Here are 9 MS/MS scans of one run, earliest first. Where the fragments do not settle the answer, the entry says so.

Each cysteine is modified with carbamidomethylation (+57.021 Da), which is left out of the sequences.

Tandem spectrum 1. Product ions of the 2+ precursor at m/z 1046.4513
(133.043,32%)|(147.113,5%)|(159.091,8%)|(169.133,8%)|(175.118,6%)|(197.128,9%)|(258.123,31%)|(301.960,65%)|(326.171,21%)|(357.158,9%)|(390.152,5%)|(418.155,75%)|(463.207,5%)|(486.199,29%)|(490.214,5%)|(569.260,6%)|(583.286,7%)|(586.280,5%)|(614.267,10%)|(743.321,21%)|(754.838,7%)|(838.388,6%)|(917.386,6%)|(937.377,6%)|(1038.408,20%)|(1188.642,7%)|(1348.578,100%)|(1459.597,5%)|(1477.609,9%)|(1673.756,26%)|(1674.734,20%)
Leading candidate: WACPVEPNVTETEDQCR with an M+1 precursor
Estimated confidence: 0.99
Bond coverage: 8 of 16; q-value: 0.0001
Labelled peaks: 133.04 is imm C(cam); 159.09 is imm W; 169.13 is internal PV-CO; 175.12 is y1; 197.13 is internal PV; 258.12 is b2; 326.17 is internal PVE; 357.16 is internal CPV; 390.15 is a3; 418.16 is b3; 463.21 is y3; 486.20 is internal CPVE; 586.28 is a5; 614.27 is b5; 743.32 is b6; 917.39 is y15(2+); 937.38 is y7; 1038.41 is y8; 1348.58 is y11; 1459.60 is y12-H2O; 1477.61 is y12; 1673.76 is y14

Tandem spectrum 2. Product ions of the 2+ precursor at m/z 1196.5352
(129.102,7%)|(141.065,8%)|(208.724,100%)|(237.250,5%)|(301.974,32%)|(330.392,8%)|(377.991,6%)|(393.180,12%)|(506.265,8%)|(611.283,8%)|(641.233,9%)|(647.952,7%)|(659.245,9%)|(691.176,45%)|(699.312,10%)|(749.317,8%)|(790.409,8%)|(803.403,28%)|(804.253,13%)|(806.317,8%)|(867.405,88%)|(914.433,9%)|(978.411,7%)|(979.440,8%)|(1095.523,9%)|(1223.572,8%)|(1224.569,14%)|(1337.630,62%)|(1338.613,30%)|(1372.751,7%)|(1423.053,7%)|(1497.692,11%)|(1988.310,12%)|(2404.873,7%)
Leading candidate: FANGDGNFACIEVQ[Deamidated]PAGGQYM[Oxidation]K with an M+1 precursor
Estimated confidence: 0.50
Not ruled out: FANGDGNFACIEVQPAGGQYM[Oxidation]K with an M+2 precursor 0.40
Labelled peaks under the best match: 129.10 is y1-H2O; 659.25 is b7-NH3; 699.31 is y6; 806.32 is b8-NH3; 867.41 is y8; 979.44 is y9-NH3; 1095.52 is y10; 1224.57 is y11; 1337.63 is y12; 1497.69 is y13

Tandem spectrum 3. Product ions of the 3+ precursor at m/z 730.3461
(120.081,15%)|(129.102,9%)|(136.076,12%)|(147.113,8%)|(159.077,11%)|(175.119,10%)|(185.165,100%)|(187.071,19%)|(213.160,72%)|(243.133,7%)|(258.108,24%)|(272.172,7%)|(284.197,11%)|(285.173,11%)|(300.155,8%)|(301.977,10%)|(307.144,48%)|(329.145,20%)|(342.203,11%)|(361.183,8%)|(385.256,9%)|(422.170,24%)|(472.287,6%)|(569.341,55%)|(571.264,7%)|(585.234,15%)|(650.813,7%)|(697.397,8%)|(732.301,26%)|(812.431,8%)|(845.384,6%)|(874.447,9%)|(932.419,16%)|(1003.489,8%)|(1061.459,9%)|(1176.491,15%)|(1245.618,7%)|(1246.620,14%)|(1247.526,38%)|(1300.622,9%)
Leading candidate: DAAALETQSPEDFDQPSPLR with an M+2 precursor
Estimated confidence: 0.98
Bond coverage: 10 of 19; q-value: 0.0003
Labelled peaks: 120.08 is imm F; 159.08 is a2; 175.12 is y1; 187.07 is b2; 258.11 is b3; 285.17 is y5(2+); 329.15 is b4; 385.26 is y3; 472.29 is y4; 569.34 is y5; 650.81 is y11(2+); 697.40 is y6; 812.43 is y7; 1300.62 is y11

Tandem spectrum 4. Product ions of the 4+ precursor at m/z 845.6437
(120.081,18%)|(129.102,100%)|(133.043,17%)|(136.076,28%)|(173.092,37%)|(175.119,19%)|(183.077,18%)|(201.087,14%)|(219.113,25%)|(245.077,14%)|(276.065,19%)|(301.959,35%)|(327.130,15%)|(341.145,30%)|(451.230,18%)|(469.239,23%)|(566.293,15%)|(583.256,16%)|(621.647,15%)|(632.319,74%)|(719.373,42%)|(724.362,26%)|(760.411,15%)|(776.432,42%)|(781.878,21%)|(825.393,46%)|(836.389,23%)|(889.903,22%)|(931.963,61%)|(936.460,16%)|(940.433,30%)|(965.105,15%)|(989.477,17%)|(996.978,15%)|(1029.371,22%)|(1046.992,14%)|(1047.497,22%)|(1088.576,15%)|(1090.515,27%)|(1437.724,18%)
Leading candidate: EAGTKPPLCDESDDPDNVWYTNLKPCISR with an M+2 precursor
Estimated confidence: 0.90
Bond coverage: 10 of 28; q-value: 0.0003
Labelled peaks: 133.04 is imm C(cam); 136.08 is imm Y; 173.09 is a2; 175.12 is y1; 183.08 is b2-H2O; 201.09 is b2; 245.08 is internal DE; 276.07 is internal CD; 327.13 is internal PDN; 341.15 is b4-H2O; 469.24 is b5-H2O; 566.29 is b6-H2O; 583.26 is internal PPLCD; 621.65 is y15(3+); 632.32 is y5; 719.37 is y11(2+); 760.41 is y6; 776.43 is b8-H2O; 931.96 is y15(2+); 936.46 is b9-H2O; 989.48 is y16(2+); 1046.99 is y17(2+); 1047.50 is y17(2+) isotope; 1088.58 is y9; 1090.52 is y18(2+); 1437.72 is y11

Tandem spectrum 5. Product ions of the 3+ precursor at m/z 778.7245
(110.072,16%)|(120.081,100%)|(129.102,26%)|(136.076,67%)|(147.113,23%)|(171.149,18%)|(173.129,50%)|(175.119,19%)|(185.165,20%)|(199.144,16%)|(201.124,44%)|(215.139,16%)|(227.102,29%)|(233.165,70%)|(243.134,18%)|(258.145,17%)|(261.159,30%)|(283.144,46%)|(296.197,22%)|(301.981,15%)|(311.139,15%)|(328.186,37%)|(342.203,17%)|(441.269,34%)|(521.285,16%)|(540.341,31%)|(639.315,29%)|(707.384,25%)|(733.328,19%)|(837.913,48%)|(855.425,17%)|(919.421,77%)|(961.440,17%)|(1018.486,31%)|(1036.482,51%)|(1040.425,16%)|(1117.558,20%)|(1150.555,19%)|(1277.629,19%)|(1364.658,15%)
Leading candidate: ISLVDMPPEKVDDGGYIGGGWK with an M+1 precursor
Estimated confidence: 0.60
Labelled peaks: 129.10 is y1-H2O; 136.08 is imm Y; 147.11 is y1; 173.13 is a2; 201.12 is b2; 296.20 is b3-H2O; 328.19 is internal LVD; 837.91 is y16(2+)

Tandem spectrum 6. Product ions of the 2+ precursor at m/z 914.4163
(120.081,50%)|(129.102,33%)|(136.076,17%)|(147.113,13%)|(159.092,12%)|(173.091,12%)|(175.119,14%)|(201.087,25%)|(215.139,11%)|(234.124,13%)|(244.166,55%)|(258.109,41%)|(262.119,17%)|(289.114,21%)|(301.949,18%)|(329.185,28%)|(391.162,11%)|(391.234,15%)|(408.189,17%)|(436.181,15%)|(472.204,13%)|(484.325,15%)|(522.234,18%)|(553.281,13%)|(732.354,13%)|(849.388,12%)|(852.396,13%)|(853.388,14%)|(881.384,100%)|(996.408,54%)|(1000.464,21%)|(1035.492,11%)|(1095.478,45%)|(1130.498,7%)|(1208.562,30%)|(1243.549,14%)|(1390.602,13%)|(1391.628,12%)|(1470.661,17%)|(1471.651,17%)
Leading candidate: AEGVDFLVDPFDNTCK with an M+1 precursor
Estimated confidence: 0.99
Bond coverage: 11 of 15; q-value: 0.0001
Labelled peaks: 120.08 is imm F; 129.10 is y1-H2O; 147.11 is y1; 173.09 is a2; 201.09 is b2; 258.11 is b3; 391.16 is y3-NH3; 408.19 is y3; 472.20 is b5; 522.23 is y4; 732.35 is b7; 881.38 is y7; 996.41 is y8; 1095.48 is y9; 1208.56 is y10; 1470.66 is y12

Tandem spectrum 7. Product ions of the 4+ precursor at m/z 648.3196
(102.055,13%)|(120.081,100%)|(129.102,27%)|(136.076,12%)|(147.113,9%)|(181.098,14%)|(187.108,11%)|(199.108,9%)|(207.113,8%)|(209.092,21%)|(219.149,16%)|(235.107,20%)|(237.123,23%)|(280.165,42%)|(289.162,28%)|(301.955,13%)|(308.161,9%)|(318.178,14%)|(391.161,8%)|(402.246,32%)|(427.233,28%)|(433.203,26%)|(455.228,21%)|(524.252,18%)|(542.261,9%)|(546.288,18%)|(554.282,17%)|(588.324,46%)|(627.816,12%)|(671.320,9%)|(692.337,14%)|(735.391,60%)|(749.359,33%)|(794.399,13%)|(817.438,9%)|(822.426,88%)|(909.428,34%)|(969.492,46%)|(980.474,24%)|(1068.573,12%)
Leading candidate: TTKPHAGWIDFENIADFTLN[Deamidated]GNK
Estimated confidence: 0.60
Not ruled out: TTKPHAGWIDFENLADFTLN[Deamidated]GNK 0.35
Labelled peaks under the best match: 102.06 is imm E; 120.08 is imm F; 129.10 is y1-H2O; 147.11 is y1; 318.18 is y3; 391.16 is internal FEN; 433.20 is y4; 546.29 is y5; 554.28 is b10(2+); 627.82 is b11(2+); 692.34 is b12(2+); 749.36 is b13(2+); 794.40 is y7; 909.43 is y8; 980.47 is y9

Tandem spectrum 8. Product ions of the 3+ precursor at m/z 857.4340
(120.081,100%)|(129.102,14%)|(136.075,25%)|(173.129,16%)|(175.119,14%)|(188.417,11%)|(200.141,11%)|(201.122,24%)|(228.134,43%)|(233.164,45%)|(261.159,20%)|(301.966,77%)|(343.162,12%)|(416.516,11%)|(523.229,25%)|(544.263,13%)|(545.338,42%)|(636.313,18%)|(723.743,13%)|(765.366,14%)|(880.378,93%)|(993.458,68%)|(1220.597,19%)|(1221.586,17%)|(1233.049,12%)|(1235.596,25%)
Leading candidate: LFGEAPHLPDSAINLLDELCSTR with an M+2 precursor
Estimated confidence: 0.90
Bond coverage: 9 of 22; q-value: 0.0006
Labelled peaks: 120.08 is imm F; 175.12 is y1; 200.14 is internal IN-CO; 228.13 is internal IN; 233.16 is a2; 261.16 is b2; 523.23 is y4; 636.31 is y5; 765.37 is y6; 880.38 is y7; 993.46 is y8; 1220.60 is y10; 1235.60 is b12

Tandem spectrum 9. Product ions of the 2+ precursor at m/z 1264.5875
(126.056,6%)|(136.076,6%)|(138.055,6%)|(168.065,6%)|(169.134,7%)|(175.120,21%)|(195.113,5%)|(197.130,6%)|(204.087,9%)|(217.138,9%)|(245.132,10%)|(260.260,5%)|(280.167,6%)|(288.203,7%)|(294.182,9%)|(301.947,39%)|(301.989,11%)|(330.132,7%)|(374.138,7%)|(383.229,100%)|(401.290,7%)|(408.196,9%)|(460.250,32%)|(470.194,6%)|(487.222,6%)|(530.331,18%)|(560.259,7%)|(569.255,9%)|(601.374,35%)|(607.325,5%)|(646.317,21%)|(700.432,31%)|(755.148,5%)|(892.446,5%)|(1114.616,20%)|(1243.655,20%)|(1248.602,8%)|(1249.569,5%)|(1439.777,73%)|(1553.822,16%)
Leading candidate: MIYSTCSMNPVEDEAVVAEILR with an M+1 precursor
Estimated confidence: 0.80
Not ruled out: MIYSTCSMN[Deamidated]PVEDEAVVAEILR 0.10
Labelled peaks under the best match: 136.08 is imm Y; 169.13 is internal PV-CO; 175.12 is y1; 197.13 is internal PV; 217.14 is a2; 245.13 is b2; 288.20 is y2; 401.29 is y3; 408.20 is b3; 530.33 is y4; 601.37 is y5; 700.43 is y6; 1114.62 is y10; 1243.66 is y11; 1439.78 is y13; 1553.82 is y14

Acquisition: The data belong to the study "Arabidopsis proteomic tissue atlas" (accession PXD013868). Sample: Arabidopsis thaliana. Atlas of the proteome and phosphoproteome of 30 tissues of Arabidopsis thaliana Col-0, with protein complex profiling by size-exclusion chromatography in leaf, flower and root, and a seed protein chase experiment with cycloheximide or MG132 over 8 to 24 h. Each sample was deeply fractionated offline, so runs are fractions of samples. Experimental condition: strain: Columbia-0; genotype: wild type. The digest was prepared with trypsin. The measurements used Q Exactive HF as the mass spectrometer and HCD for fragmentation.